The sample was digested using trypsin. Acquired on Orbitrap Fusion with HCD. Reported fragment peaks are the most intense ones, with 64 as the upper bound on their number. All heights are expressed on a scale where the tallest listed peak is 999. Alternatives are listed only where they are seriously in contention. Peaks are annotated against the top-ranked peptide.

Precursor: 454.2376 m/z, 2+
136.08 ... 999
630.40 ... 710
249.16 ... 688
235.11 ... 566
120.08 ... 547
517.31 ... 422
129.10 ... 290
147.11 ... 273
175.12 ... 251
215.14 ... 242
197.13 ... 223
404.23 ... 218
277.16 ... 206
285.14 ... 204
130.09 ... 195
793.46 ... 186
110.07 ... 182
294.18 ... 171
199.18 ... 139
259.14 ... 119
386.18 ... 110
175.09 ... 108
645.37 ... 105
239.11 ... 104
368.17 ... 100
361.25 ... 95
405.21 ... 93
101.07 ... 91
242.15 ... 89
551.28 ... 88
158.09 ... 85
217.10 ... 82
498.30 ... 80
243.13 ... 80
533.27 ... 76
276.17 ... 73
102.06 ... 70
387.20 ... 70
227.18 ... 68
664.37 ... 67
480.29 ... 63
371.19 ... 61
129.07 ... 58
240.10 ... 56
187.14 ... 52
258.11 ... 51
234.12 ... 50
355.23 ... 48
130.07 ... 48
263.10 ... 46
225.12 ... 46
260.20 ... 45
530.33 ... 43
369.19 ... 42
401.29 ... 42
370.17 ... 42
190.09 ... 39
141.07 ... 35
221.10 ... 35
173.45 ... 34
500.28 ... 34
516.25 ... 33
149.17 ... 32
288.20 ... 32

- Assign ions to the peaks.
  147.11 -> y1+, 260.20 -> y2+, 361.25 -> y3+, 498.30 -> y4+, 263.10 -> b2+, 129.10 -> y1-H2O+, 130.09 -> y1-NH3+, 480.29 -> y4-H2O+, 235.11 -> a2+, 368.17 -> internal FHT-H2O, 386.18 -> internal FHT, 110.07 -> Imm-H, 120.08 -> Imm-F

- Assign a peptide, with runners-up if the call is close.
  DFFHTIK [99%]

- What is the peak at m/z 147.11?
  m/z 147.11: y1+, the last residue (K), charge 1+.

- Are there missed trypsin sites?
  It has none.